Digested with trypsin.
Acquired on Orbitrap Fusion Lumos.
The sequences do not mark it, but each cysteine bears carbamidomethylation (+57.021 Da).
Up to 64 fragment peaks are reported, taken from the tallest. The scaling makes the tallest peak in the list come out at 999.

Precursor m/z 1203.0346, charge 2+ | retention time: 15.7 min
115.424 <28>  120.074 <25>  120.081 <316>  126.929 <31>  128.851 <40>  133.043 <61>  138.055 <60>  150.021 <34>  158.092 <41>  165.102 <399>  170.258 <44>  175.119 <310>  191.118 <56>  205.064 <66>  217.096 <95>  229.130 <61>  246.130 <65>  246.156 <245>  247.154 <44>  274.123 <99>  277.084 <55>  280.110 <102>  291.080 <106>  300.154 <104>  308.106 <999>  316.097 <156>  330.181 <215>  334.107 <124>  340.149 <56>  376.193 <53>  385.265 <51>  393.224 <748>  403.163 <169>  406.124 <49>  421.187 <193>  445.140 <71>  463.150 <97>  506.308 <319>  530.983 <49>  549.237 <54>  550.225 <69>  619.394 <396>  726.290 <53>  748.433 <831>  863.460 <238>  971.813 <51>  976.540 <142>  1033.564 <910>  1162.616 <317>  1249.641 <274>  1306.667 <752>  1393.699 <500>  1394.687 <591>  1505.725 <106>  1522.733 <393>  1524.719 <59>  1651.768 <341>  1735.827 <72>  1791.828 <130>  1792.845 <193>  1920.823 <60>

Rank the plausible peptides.
  FCLEGM[+15.9949]EESGSEGLDELIFAR (almost certain)

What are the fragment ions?
imm F = 120.08, imm C(cam) = 133.04, y1-NH3+ = 158.09, y1+ = 175.12, internal-GM[+15.9949] = 205.06, y2-NH3+ = 229.13, y2+ = 246.16, internal-CL = 274.12, internal-M[+15.9949]E = 277.08, a2+ = 280.11, internal-LEG = 300.15, b2+ = 308.11, internal-EGM[+15.9949]-H2O = 316.10, internal-EGM[+15.9949] = 334.11, y3-NH3+ = 376.19, y3+ = 393.22, internal-CLE = 403.16, b3+ = 421.19, internal-EGM[+15.9949]E = 463.15, y4+ = 506.31, b4+ = 550.23, y5+ = 619.39, y6+ = 748.43, y7+ = 863.46, y8+ = 976.54, y9+ = 1033.56, y10+ = 1162.62, y11+ = 1249.64, y12+ = 1306.67, y13+ = 1393.70, y14-NH3+ = 1505.73, y14+ = 1522.73, y15+ = 1651.77, y17-CH4SO+ = 1791.83, y17-CH4SO+ M+1 = 1792.85